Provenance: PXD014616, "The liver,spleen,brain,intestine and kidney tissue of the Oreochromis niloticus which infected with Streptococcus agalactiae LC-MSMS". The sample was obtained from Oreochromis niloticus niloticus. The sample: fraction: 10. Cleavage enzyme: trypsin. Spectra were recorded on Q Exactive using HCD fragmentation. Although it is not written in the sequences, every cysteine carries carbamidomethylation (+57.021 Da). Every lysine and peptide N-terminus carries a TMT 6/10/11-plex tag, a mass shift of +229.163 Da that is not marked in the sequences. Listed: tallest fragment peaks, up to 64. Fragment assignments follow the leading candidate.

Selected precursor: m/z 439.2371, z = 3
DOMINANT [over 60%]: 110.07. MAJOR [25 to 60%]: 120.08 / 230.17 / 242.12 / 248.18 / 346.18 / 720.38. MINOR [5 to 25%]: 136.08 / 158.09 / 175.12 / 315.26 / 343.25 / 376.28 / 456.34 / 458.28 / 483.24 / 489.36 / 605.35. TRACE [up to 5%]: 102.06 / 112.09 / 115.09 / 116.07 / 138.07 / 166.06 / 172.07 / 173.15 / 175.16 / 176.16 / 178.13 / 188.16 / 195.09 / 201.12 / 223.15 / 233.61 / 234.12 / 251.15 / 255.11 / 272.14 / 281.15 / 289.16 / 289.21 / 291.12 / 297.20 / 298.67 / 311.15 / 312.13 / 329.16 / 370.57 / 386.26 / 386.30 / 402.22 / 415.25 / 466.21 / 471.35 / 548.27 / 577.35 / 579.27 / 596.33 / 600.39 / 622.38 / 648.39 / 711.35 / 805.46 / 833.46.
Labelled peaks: 175.12: y(1), 289.16: y(2), 346.18: y(3), 483.24: y(4), 242.12: y(4)²⁺, 596.33: y(5), 298.67: y(5)²⁺, 711.35: y(6), 343.25: b(1), 458.28: b(2), 605.35: b(3), 720.38: b(4), 833.46: b(5), 158.09: y(1)-NH3, 272.14: y(2)-NH3, 329.16: y(3)-NH3, 466.21: y(4)-NH3, 233.61: y(4)-NH3²⁺, 315.26: a(1), 577.35: a(3), 805.46: a(5), 172.07: internal-GN, 195.09: internal-HG, 223.15: internal-LH-CO, 251.15: internal-LH, 110.07: Imm-H, 112.09: Imm-R-NH3, 120.08: Imm-F, 230.17: tag ion
Call: IDFDLHGNR
P(correct): 99%
Modifications: only the fixed ones
Bond coverage: 8 of 8
Neutral mass: 1314.689 Da
Order not shown by the fragments: none